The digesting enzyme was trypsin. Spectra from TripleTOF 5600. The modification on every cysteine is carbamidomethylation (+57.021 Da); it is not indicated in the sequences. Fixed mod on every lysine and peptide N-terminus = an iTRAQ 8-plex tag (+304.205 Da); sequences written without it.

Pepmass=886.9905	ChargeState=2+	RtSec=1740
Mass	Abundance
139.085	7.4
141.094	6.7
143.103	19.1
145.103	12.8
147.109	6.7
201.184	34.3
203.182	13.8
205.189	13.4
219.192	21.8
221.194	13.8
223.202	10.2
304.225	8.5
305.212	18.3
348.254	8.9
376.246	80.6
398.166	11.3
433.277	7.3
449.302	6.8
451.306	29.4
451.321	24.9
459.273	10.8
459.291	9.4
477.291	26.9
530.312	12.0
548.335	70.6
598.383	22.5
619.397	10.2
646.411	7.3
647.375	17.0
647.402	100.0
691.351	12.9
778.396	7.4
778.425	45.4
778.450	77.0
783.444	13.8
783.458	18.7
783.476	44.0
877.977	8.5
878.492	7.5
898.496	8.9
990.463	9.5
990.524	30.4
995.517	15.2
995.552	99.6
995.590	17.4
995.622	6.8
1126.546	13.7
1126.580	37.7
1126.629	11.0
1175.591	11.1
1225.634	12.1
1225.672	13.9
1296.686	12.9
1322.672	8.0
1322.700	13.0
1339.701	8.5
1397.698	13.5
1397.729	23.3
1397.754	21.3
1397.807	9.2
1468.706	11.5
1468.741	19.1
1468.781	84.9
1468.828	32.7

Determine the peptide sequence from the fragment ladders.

The precursor at m/z 886.9905 with charge 2+ has a neutral mass of 1771.966 Da.

y ladder from the C-terminus, baseline water + proton = 19.018:
y1 451.321: +432.303 = K(+304.21)
y2 598.383: +147.062 = F
y4 783.458: +185.075 = perhaps A + N, or G + Q (order unknown)
y5 898.496: +115.038 = D
y6 995.552: +97.056 = P
y7 1126.580: +131.028 = M
y9 1296.686: +170.106 = perhaps A + V, or G + L/I (order unknown)
y10 1397.729: +101.043 = T
The gap from the last y ion to the whole peptide (MH+) is 375.24, which corresponds to A with the terminal +304.21

The b ladder begins at 1.007 (a proton) and is read from the N-terminus:
b1 376.246: +375.239 = A with the terminal +304.21
b2 477.291: +101.045 = T
b3 548.335: +71.044 = A
b4 647.402: +99.067 = V
b5 778.450: +131.048 = M
b7 990.524: +212.074 = perhaps D + P (order unknown)
b9 1175.591: +185.067 = perhaps A + N, or G + Q (order unknown)
b10 1322.672: +147.081 = F
MH+ minus water minus the last b ion: 432.29 = K(+304.21)

Together the steps give ATAVMPD<185.067>FK, with each open stretch written as its mass.

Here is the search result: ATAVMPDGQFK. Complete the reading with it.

GQ accounts for the 185.067 gap (calc. 185.080).
Whole peptide: calculated 1771.975 Da, measured 1771.966.

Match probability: 0.99
Interpreted peaks: 305.212 whole tag, 348.254 a1, 376.246 b1, 398.166 internal-PDGQ, 449.302 a2, 451.321 y1, 459.291 b2-H2O, 477.291 b2, 548.335 b3, 598.383 y2, 647.402 b4, 778.450 b5, 783.458 y4, 877.977 precursor-H2O(2+), 878.492 precursor-NH3(2+), 898.496 y5, 990.524 b7, 995.552 y6, 1126.580 y7, 1175.591 b9, 1225.672 y8, 1296.686 y9, 1322.672 b10, 1397.729 y10